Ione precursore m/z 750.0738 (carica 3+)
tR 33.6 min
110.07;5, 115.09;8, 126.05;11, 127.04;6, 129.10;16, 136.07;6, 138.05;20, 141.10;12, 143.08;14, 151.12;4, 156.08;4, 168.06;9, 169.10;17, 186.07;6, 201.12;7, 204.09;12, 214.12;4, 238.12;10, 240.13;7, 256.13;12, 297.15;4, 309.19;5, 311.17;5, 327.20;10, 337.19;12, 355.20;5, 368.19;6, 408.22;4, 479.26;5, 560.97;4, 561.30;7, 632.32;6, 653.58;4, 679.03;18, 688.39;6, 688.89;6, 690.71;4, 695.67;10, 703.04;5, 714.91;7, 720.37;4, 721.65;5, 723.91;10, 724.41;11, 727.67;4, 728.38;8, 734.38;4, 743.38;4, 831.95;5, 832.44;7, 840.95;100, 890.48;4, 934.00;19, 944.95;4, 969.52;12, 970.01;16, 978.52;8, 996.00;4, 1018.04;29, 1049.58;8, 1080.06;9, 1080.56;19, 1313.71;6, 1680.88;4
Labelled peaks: 632.32 -> y6; 1313.71 -> y12; 1680.88 -> y16; 840.95 -> y16^2+; 890.48 -> y17^2+; 934.00 -> y18^2+; 969.52 -> y19^2+; 1018.04 -> y20^2+; 679.03 -> y20^3+; 143.08 -> b2; 214.12 -> b3; 311.17 -> b4; 831.95 -> y16-H2O^2+; 832.44 -> y16-NH3^2+; 1080.56 -> y22-NH3^2+; 115.09 -> a2; 238.12 -> PAS-H2O internal; 240.13 -> AAP internal; 256.13 -> PAS internal; 297.15 -> PAQ internal; 309.19 -> PTK-H2O internal; 327.20 -> PTK internal; 355.20 -> PASV internal; 368.19 -> PAQA internal; 970.01 -> y19^2+ isotope
Proposed peptides:
* AAAPASVPAQAPKRTQAPTKASE - very likely, 90%
Modified residues: none | Formula: C96H162N30O32 | Precursor error: +1.1 ppm | Share of listed intensity explained: 53% | From protein: Large ribosomal subunit protein eL29 (RPL29, P47914) | Location: 137-159 | Taxon: Homo sapiens

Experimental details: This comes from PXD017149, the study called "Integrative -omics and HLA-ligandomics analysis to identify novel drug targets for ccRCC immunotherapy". The sample was prepared from Homo sapiens. Conditions of this sample: material: tumor tissue; clinical group: clear cell renal cell carcinoma; extract: HLA class II peptides (Tü39 and L243 immunoprecipitation). The experiment did not involve protease digestion of the sample. The mass spectrometer used was LTQ Orbitrap, with HCD as the fragmentation method.